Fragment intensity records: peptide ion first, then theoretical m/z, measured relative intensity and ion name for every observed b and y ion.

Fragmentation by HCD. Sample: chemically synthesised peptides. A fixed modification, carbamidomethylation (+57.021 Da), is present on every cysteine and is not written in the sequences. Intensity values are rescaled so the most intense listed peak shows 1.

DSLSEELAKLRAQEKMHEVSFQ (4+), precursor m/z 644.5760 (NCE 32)
ion at 147.076, 1.000 y1
ion at 203.066, 0.313 b2
ion at 294.145, 0.151 y2
ion at 316.150, 0.079 b3
ion at 403.182, 0.097 b4
ion at 656.339, 0.219 b17(3+)
ion at 699.353, 0.237 b18(3+)
ion at 732.376, 0.088 b19(3+)
ion at 754.051, 0.275 y19(3+)
ion at 761.386, 0.416 b20(3+)
ion at 791.746, 0.332 y20(3+)
ion at 810.409, 0.405 b21(3+)
ion at 984.004, 0.187 b17(2+)

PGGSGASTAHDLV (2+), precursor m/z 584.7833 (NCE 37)
ion at 118.086, 0.020 y1
ion at 155.081, 0.360 b2
ion at 212.103, 0.267 b3
ion at 231.170, 0.042 y2
ion at 299.135, 0.151 b4
ion at 346.197, 0.007 y3
ion at 356.156, 0.046 b5
ion at 412.188, 0.173 b10(2+)
ion at 427.194, 0.091 b6
ion at 469.702, 1.000 b11(2+)
ion at 483.256, 0.278 y4
ion at 514.226, 0.044 b7
ion at 526.244, 0.052 b12(2+)
ion at 554.293, 0.074 y5
ion at 615.273, 0.023 b8
ion at 655.341, 0.034 y6
ion at 686.310, 0.080 b9
ion at 742.373, 0.055 y7
ion at 813.410, 0.025 y8
ion at 870.432, 0.056 y9
ion at 938.396, 0.036 b11
ion at 957.464, 0.025 y10
ion at 1014.485, 0.052 y11
ion at 1051.480, 0.005 b12
ion at 1071.506, 0.154 y12

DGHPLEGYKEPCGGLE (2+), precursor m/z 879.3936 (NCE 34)
ion at 148.060, 0.073 y1
ion at 261.145, 0.033 y2
ion at 310.115, 1.000 b3
ion at 375.187, 0.013 y4
ion at 407.167, 0.066 b4
ion at 520.251, 0.113 b5
ion at 535.218, 0.049 y5
ion at 563.762, 0.015 b10(2+)
ion at 632.271, 0.483 y6
ion at 649.294, 0.102 b6
ion at 692.304, 0.015 b12(2+)
ion at 706.315, 0.072 b7
ion at 761.313, 0.035 y7
ion at 805.867, 0.024 b15(2+)
ion at 869.379, 0.089 b8
ion at 889.408, 0.078 y8
ion at 997.474, 0.045 b9
ion at 1052.472, 0.023 y9
ion at 1109.493, 0.103 y10
ion at 1126.516, 0.045 b10
ion at 1238.536, 0.028 y11
ion at 1351.620, 0.017 y12
ion at 1448.673, 0.063 y13

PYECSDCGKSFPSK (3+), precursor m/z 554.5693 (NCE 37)
ion at 147.113, 0.388 y1
ion at 234.145, 0.328 y2
ion at 261.123, 0.354 b2
ion at 331.198, 1.000 y3
ion at 375.711, 0.012 y7(2+)
ion at 390.166, 0.195 b3
ion at 455.726, 0.114 y8(2+)
ion at 478.266, 0.182 y4
ion at 513.240, 0.038 y9(2+)
ion at 550.197, 0.095 b4
ion at 556.756, 0.069 y10(2+)
ion at 565.298, 0.256 y5
ion at 592.721, 0.045 b10(2+)
ion at 636.771, 0.167 y11(2+)
ion at 666.255, 0.015 b11(2+)
ion at 693.393, 0.064 y6
ion at 701.292, 0.065 y12(2+)
ion at 750.414, 0.194 y7
ion at 752.256, 0.089 b6
ion at 782.824, 0.051 y13(2+)
ion at 910.445, 0.163 y8
ion at 1025.472, 0.097 y9
ion at 1097.403, 0.017 b9
ion at 1112.504, 0.165 y10
ion at 1184.435, 0.010 b10
ion at 1272.535, 0.090 y11
ion at 1401.577, 0.010 y12

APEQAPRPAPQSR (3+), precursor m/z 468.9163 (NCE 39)
ion at 169.097, 0.159 b2
ion at 175.119, 0.209 y1
ion at 390.210, 0.075 y3
ion at 454.757, 0.242 y8(2+)
ion at 487.262, 0.267 y4
ion at 490.275, 0.237 y9(2+)
ion at 554.305, 0.668 y10(2+)
ion at 618.826, 1.000 y11(2+)
ion at 655.352, 0.261 y6
ion at 667.352, 0.249 y12(2+)

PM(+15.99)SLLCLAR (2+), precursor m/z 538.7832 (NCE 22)
ion at 175.119, 0.071 y1
ion at 245.095, 0.677 b2
ion at 359.240, 0.051 y3
ion at 445.212, 0.056 b4
ion at 490.257, 0.185 y8(2+)
ion at 519.271, 0.084 y4
ion at 632.355, 0.230 y5
ion at 745.439, 0.078 y6
ion at 832.471, 1.000 y7
ion at 979.506, 0.187 y8